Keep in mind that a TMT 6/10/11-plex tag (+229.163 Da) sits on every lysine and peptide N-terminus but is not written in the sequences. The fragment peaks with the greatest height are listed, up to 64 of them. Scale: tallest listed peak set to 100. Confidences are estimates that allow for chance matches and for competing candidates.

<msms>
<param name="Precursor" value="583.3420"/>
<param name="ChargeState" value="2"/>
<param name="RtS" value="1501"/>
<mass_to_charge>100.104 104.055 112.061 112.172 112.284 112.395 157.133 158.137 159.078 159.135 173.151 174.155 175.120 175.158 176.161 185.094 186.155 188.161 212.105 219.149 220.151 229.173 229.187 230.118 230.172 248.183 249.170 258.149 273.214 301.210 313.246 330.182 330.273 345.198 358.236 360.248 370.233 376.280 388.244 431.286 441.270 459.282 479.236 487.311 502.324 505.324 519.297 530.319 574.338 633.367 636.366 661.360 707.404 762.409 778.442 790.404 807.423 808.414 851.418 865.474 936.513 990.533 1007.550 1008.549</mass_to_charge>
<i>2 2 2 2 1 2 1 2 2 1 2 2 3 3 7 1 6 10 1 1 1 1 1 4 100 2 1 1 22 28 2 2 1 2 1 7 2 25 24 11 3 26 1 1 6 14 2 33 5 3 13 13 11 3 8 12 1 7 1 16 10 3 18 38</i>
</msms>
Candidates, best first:
1) ASAAMEK	99%
Formula: C44[13C]8H90N10[15N]2O15S; Bond coverage: 6 of 6; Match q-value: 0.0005; Precursor neutral mass: 1164.669 Da
Peaks accounted for: y1 at 376.280, y2 at 505.324, y3 at 636.366, y4 at 707.404, y5 at 778.442, y6 at 865.474, b1 at 301.210, b2 at 388.244, b3 at 459.282, b4 at 530.319, b5 at 661.360, b6 at 790.404, y2-H2O at 487.311, y4-H2O++ at 345.198, b2-H2O at 370.233, b3-H2O at 441.270, a1 at 273.214, a2 at 360.248, a3 at 431.286, a4 at 502.324, a5 at 633.367, a6 at 762.409, p-H2O++ at 574.338, int(SA) at 159.078, int(SAA-H2O) at 212.105, int(SAA) at 230.118, immonium M at 104.055, tag ion at 230.172

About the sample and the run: enzyme=trypsin. Fragmentation method: HCD.